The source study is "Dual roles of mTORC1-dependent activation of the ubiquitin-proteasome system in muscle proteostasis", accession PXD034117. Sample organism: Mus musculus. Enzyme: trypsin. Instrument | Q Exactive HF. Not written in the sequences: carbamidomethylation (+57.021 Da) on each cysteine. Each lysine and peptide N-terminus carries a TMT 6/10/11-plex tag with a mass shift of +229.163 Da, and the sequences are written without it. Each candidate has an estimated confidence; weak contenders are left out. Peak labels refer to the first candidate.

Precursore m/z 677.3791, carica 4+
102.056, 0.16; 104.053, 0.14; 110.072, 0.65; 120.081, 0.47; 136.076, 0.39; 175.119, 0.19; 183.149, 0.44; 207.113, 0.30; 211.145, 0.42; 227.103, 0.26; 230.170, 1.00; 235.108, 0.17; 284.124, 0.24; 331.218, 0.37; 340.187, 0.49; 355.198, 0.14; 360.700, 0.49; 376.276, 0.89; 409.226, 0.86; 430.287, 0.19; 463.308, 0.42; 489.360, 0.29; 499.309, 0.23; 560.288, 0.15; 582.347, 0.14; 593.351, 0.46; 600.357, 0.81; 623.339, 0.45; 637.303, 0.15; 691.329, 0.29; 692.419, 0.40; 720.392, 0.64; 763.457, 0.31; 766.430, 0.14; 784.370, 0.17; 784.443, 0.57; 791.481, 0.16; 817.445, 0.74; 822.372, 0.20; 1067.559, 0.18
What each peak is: {"230.170": "whole tag", "376.276": "y1", "409.226": "y5 2+", "600.357": "b4", "817.445": "y5", "720.392": "y4", "784.443": "b6", "340.187": "PLE internal", "360.700": "y4 2+", "623.339": "y3", "183.149": "PL-CO internal", "463.308": "y2", "211.145": "PL internal", "331.218": "b1", "227.103": "PE internal", "284.124": "PEG internal", "499.309": "b3", "1067.559": "b9", "102.056": "E immonium", "582.347": "b4-H2O", "766.430": "b6-H2O"}
Assignment: TPATPSPEGVTAVPLEIPPCSK
Reliability: very likely, 90%
Next best: n/a
Mass error: +5.8 ppm | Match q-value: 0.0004 | Taxon: Mus musculus | Measured neutral mass: 2705.487 Da